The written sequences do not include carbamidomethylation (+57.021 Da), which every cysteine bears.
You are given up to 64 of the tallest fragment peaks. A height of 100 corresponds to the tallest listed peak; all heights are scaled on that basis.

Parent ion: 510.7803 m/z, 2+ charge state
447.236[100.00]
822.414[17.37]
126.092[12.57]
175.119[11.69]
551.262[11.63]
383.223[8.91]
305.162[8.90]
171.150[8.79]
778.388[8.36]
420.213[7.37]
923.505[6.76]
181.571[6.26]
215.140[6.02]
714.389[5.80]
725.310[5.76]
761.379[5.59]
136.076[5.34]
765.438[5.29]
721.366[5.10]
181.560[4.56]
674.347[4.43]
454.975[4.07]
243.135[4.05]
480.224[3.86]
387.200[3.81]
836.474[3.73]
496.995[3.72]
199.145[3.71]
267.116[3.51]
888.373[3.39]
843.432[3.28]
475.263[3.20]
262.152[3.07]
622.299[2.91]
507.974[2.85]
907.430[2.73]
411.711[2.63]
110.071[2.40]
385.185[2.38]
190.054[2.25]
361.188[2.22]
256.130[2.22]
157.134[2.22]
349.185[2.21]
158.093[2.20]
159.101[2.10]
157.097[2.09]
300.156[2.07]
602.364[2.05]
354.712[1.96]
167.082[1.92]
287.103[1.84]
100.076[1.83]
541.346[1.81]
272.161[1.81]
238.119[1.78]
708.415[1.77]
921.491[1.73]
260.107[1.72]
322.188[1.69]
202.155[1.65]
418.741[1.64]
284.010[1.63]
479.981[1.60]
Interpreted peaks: 175.119 -> y1 | 262.152 -> y2 | 349.185 -> y3 | 480.224 -> y4 | 551.262 -> y5 | 721.366 -> y6 | 361.188 -> y6++ | 822.414 -> y7 | 411.711 -> y7++ | 921.491 -> y8 | 199.145 -> b2 | 158.093 -> y1-NH3 | 171.150 -> a2 | 126.092 -> imm. K(ac)-NH3
Match: VVTK[Acetyl]AMSSR, 0.99
Chemical formula: C42H77N13O14S; Share of listed intensity explained: 24%; Neutral mass: 1019.546 Da; Order not shown by the fragments: none
Another precursor seems to contribute: IEGVM[Oxidation]TAQR (2+), giving 243.135 -> b2 | 300.156 -> b3 | 475.263 -> y4 | 622.299 -> y5 | 778.388 -> y7 | 907.430 -> y8

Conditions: The sample was obtained from Saccharomyces cerevisiae. The sample: material: cells; medium: medium lacking leucine and uracil. Digestion protease: trypsin. Run on Orbitrap Eclipse, fragmented with HCD.